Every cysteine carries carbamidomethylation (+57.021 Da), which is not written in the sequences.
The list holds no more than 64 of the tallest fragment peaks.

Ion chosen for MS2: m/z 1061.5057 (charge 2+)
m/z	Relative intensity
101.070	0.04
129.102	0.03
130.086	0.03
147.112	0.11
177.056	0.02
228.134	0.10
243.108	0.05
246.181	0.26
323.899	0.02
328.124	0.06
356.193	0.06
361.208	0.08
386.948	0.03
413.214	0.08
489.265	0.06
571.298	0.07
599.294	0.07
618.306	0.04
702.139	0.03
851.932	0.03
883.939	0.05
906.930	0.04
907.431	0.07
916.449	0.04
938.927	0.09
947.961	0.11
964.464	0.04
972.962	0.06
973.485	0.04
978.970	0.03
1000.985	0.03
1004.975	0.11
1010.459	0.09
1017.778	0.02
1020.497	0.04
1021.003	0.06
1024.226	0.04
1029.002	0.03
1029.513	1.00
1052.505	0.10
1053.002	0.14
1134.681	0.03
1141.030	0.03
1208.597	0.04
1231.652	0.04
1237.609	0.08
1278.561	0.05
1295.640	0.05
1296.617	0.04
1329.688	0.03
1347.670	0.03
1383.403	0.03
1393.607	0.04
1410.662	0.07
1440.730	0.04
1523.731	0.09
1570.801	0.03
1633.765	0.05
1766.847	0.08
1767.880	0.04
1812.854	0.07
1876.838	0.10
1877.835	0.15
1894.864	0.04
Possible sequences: {"INQGWLDSSRSLM[Oxidation]EQDVK": "90%"}
Mods: oxidation on M13
Theoretical neutral mass: 2121.0161 Da
Protein: Fermitin family homolog 2 (FERMT2, Q96AC1)
Stretches of unproven order: S9-M13
Explained peaks: Q immonium (101.070), y1-H2O (129.102), y1-NH3 (130.086), y1 (147.112), b2 (228.134), int(NQ) (243.108), y2 (246.181), b3 (356.193), y3 (361.208), b4 (413.214), y4 (489.265), a5 (571.298), b5 (599.294), y5 (618.306), y15++ (883.939), b16++ (938.927), y16++ (947.961), y17++ (1004.975), parent-CH4SO++ (1029.513), parent-H2O++ (1052.505), parent-NH3++ (1053.002), y10 (1208.597), y11 (1295.640), y12-NH3 (1393.607), y12 (1410.662), b13-CH4SO (1440.730), y13 (1523.731), b14 (1633.765), y15 (1766.847), b16-CH4SO (1812.854), b16 (1876.838), y16-NH3 (1877.835), y16 (1894.864)

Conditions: Species of origin: Homo sapiens. The protease here was trypsin. Fragmentation: HCD.